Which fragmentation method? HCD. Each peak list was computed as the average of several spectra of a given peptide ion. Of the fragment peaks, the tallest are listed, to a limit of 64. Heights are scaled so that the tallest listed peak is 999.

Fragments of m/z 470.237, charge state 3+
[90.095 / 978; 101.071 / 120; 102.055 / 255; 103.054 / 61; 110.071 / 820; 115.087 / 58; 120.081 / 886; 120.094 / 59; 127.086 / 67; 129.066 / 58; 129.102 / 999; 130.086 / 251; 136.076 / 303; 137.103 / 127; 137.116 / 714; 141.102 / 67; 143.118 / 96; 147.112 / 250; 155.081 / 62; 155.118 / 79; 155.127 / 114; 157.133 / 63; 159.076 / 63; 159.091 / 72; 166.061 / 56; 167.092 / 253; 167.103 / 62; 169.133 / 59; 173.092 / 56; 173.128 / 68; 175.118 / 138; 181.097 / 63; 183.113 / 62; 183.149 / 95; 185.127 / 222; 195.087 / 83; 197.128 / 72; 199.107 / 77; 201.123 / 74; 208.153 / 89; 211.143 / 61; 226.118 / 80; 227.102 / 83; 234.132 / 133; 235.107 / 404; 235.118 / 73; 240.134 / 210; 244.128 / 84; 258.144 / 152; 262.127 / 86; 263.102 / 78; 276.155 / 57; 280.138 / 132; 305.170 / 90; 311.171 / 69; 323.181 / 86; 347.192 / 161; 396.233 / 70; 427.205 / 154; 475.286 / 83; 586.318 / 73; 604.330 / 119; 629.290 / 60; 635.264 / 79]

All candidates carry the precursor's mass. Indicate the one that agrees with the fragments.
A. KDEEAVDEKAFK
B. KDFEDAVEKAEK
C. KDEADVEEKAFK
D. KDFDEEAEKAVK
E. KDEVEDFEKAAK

B

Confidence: 99%
Fragment assignments:
m/z 147.112: y1 +K
m/z 276.155: y2 +E
m/z 347.192: y3 +A
m/z 475.286: y4 +K
m/z 604.330: y5 +E
m/z 244.128: b2 +KD
m/z 635.264: b5 +FED
m/z 129.102: y1-H2O
m/z 130.086: y1-NH3
m/z 258.144: y2-H2O
m/z 586.318: y5-H2O
m/z 226.118: b2-H2O
m/z 227.102: b2-NH3
m/z 102.055: immonium E
m/z 120.081: immonium F